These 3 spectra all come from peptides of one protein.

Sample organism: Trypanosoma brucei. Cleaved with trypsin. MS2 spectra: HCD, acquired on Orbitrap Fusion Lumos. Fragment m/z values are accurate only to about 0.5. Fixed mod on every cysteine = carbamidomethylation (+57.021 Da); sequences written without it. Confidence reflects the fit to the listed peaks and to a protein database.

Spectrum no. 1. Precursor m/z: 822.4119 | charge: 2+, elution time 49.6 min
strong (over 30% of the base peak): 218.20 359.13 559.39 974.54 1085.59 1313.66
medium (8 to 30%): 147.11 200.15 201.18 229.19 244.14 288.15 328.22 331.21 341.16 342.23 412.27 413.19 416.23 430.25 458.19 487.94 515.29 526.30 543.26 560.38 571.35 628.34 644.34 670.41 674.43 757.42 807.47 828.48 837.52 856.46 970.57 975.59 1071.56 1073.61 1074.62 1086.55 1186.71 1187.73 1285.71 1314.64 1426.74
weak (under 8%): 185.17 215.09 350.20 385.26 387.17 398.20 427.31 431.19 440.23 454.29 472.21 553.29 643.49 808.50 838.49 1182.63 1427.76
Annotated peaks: y1 at 147.11 | y2 at 218.20 | y5 at 559.39 | y6 at 674.43 | y7 at 837.52 | y8 at 974.54 | y8^2 at 487.94 | y9 at 1073.61 | y10 at 1186.71 | y11 at 1285.71 | y11^2 at 643.49 | b3 at 244.14 | b4 at 359.13 | b5 at 458.19 | b6 at 571.35 | b7 at 670.41 | b8 at 807.47 | b9 at 970.57 | b10 at 1085.59 | b11 at 1182.63 | b12 at 1313.66 | b13 at 1426.74 | y2-H2O at 200.15 | b4-H2O at 341.16 | b5-H2O at 440.23 | b6-H2O at 553.29 | a5 at 430.25 | y3 or a4 at 331.21 | a6 or b10^2 at 543.26 | y5 13C at 560.38 | b8 13C at 808.50 | y7 13C at 838.49 | y8 13C at 975.59 | y9 13C at 1074.62 | b10 13C at 1086.55 | y10 13C at 1187.73 | b12 13C at 1314.64 | b13 13C at 1427.76
ID: AGDDVLVHYDPMIAK, probability 0.99

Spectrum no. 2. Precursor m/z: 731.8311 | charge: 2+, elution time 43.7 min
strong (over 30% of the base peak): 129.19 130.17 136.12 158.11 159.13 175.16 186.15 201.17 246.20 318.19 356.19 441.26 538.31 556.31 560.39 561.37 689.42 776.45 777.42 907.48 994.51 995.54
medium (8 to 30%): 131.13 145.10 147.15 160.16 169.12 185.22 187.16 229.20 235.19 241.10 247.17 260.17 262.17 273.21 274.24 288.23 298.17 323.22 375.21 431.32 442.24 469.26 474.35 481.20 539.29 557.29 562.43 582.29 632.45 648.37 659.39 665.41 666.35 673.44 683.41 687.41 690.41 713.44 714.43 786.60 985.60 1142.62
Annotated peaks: y1 at 175.16 | y2 at 246.20 | y3 at 375.21 | y4 at 474.35 | y5 at 561.37 | y6 at 632.45 | y7 at 689.42 | y8 at 776.45 | y9 at 907.48 | y10 at 994.51 | b2 at 241.10 | b3 at 356.19 | b4 at 469.26 | b5 at 556.31 | b6 at 687.41 | y2-NH3 at 229.20 | b5-H2O at 538.31 | a4 at 441.26 | a6 at 659.39 | b5 13C at 557.29 | y5 13C at 562.43 | y7 13C at 690.41 | y8 13C at 777.42 | y10 13C at 995.54
ID: (-17.03)-QEDISMSGASVEAR, probability 0.99

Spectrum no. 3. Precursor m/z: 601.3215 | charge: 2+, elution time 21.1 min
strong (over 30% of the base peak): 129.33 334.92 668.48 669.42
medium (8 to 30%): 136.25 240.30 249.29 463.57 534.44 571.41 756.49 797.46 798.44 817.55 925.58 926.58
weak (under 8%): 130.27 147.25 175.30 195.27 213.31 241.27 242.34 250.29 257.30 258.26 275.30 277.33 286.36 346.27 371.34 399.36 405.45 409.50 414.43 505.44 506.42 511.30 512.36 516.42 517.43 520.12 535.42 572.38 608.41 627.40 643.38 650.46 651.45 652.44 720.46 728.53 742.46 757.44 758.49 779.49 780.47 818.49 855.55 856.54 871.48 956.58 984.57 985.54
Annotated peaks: y1 at 175.30 | y3 at 346.27 | y5 at 571.41 | y5^2 at 286.36 | y6 at 668.48 | y6^2 at 334.92 | y7 at 797.46 | y7^2 at 399.36 | y8 at 925.58 | y8^2 at 463.57 | b2 at 277.33 | b3 at 405.45 | b4 at 534.44 | b6 at 728.53 | b7 at 856.54 | y6-H2O at 650.46 | y6-NH3 at 651.45 | y7-H2O at 779.49 | b4-H2O at 516.42 | a2 at 249.29 | b4 13C at 535.42 | y5 13C at 572.38 | y6-NH3 13C at 652.44 | y6 13C at 669.42 | y7 13C at 798.44 | y8 13C at 926.58
ID: YLKEPPQGNR, probability 0.99

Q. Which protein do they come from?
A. 3-methylcrotonyl-CoA carboxylase, putative (Tb08.10K10.840, Q57YQ4).

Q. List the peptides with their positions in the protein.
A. QEDISMSGASVEAR (341-354), YLKEPPQGNR (373-382), AGDDVLVHYDPMIAK (395-409).

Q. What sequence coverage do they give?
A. 39 out of 678 residues (6%).